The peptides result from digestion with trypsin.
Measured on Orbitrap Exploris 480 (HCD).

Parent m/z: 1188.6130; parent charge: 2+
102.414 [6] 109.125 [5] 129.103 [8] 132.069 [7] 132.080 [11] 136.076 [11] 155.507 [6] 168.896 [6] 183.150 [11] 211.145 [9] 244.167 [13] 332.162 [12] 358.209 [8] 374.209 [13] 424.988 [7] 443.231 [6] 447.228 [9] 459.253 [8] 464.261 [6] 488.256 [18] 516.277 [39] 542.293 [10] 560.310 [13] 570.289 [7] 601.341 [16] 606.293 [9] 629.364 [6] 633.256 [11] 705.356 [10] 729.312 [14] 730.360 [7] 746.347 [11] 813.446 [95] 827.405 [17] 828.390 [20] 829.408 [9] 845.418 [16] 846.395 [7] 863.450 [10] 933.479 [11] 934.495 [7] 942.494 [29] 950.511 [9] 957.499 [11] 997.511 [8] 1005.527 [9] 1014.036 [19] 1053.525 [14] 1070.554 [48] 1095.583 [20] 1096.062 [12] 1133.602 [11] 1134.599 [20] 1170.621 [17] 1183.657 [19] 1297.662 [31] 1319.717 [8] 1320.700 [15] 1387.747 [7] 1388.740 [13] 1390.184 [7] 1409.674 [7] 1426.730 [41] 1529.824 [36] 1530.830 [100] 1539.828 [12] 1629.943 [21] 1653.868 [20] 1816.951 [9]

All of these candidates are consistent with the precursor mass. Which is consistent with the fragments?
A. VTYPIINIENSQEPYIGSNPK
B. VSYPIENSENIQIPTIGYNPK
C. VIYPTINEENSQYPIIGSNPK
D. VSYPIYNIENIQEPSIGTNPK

D. Matched b and y ions by option: 3 for A, 5 for B, 3 for C and 16 for D.

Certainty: almost certain
Peak identities: 244.167 y2, 358.209 y3, 459.253 y4, 516.277 y5, 629.364 y6, 813.446 y8, 942.494 y9, 1070.554 y10, 1183.657 y11, 1297.662 y12, 1426.730 y13, 1539.828 y14, 1653.868 y15, 1816.951 y16, 1014.036 y18^2+, 1095.583 y19^2+, 447.228 b4, 560.310 b5, 950.511 b8, 129.103 y1-H2O, 1053.525 y10-NH3, 1409.674 y13-NH3, 1005.527 y18-NH3^2+, 332.162 b3-H2O, 542.293 b5-H2O, 705.356 b6-H2O, 933.479 b8-NH3, 183.150 internal PI-CO, 211.145 internal PI, 374.209 internal YPI, 488.256 internal PIYN, 570.289 internal PSIGTN, 601.341 internal PIYNI, 136.076 imm. Y